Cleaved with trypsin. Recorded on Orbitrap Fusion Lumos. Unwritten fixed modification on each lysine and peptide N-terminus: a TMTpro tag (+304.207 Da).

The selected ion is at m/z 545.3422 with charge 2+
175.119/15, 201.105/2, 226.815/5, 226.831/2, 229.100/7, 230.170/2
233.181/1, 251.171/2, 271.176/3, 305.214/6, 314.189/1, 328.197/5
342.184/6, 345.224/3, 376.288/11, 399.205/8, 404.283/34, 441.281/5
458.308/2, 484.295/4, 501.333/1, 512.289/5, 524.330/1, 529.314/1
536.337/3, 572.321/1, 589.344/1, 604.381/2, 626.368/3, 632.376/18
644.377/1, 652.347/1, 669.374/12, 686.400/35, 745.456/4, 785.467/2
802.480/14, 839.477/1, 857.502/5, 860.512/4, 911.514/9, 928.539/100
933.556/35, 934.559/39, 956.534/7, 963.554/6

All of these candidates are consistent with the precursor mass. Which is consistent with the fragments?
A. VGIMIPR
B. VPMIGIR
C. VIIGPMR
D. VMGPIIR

Answer: B (VPMIGIR). b and y ions matched in the spectrum: 3 for A, 10 for B, 3 for C and 4 for D.

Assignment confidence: very high, 99%
Peak labels: y_1 175.119, y_3 345.224, y_4 458.308, y_5 589.344, y_6 686.400, b_1 404.283, b_2 501.333, b_3 632.376, b_4 745.456, b_5 802.480, y_2-NH3 271.176, y_3-NH3 328.197, y_4-NH3 441.281, y_5-NH3 572.321, y_6-NH3 669.374, a_1 376.288, a_3 604.381, precursor-H2O++ 536.337, internal PMI 342.184, internal PMIG 399.205, internal PMIGI 512.289, cleaved tag 305.214